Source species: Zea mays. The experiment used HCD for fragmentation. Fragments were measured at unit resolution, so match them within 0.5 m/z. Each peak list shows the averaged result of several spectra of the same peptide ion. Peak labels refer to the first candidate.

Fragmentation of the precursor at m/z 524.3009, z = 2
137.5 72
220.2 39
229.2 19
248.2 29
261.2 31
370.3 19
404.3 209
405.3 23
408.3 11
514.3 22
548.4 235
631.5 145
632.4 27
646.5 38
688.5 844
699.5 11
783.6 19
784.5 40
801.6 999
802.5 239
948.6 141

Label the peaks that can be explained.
[(404.3, "y4"), (631.5, "y6"), (688.5, "y7"), (801.6, "y8"), (948.6, "y9"), (802.5, "b8"), (783.6, "y8-H2O"), (514.3, "b5-NH3"), (405.3, "y4 13C"), (632.4, "y6 13C")]

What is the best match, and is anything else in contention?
{"VFLGNLSAAR": 0.99}

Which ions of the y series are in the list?
y4, y6, y7, y8 and y9.

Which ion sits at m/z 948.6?
You are looking at y9 at m/z 948.6, which corresponds to the last 9 residues (FLGNLSAAR), charge 1+.

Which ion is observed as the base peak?
m/z 801.6 corresponds to y8, i.e. the last 8 residues (LGNLSAAR), charge 1+.

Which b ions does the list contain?
b8.